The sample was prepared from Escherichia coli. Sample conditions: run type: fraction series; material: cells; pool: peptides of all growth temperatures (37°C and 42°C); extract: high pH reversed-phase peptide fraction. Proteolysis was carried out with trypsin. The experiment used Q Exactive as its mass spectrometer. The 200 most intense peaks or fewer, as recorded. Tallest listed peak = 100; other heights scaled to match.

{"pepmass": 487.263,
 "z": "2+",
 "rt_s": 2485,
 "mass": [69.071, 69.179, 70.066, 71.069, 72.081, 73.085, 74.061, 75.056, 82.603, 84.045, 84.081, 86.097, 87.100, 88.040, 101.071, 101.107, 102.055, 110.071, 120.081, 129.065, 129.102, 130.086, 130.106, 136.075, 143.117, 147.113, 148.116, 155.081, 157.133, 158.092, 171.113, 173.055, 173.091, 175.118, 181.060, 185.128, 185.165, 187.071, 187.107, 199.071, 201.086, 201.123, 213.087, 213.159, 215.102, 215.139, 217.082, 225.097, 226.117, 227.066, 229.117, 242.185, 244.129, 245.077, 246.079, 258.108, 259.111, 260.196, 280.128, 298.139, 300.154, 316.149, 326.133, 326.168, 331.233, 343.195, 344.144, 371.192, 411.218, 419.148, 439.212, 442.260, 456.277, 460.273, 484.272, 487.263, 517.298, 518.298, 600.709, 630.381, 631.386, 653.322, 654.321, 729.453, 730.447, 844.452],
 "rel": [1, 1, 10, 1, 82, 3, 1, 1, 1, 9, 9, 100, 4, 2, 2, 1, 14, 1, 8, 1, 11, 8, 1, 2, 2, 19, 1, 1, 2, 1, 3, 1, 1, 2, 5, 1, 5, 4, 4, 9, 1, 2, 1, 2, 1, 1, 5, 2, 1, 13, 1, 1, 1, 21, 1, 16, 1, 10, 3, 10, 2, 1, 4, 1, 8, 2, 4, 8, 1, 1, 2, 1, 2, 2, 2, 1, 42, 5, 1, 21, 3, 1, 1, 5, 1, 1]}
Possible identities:
  EDVLGEALK: 99%
Molecular formula: C42H72N10O16
Theoretical neutral mass: 972.5128 Da
Share of listed intensity explained: 85%
Bond coverage: 7 of 8
Source protein: HTH-type transcriptional regulator YjdC (yjdC, P0ACU7)
Residues: 4-12
Organism: Escherichia coli
Peaks accounted for:
72.081 imm V
73.085 imm V iso1
84.045 imm E-H2O
84.081 imm K-NH3
86.097 imm L/I
87.100 imm L/I iso1
88.040 imm D
101.107 imm K
102.055 a1
129.102 y1-H2O
130.086 y1-NH3
130.106 y1-H2O iso1
143.117 internal LG-CO
147.113 y1
148.116 y1 iso1
157.133 internal AL-CO
171.113 internal LG
173.091 internal EA-CO
185.128 internal AL
185.165 internal VL-CO
187.071 internal GE
187.107 internal DV-CO
201.086 internal EA
213.159 internal VL
215.102 internal DV
217.082 a2
227.066 b2-H2O
242.185 y2-H2O
245.077 b2
246.079 b2 iso1
258.108 internal GEA
259.111 internal GEA iso1
260.196 y2
300.154 internal LGE
316.149 a3
326.133 b3-H2O
331.233 y3
344.144 b3
371.192 internal LGEA
442.260 y4-H2O
460.273 y4
487.263 p(2+)
517.298 y5
518.298 y5 iso1
630.381 y6
631.386 y6 iso1
729.453 y7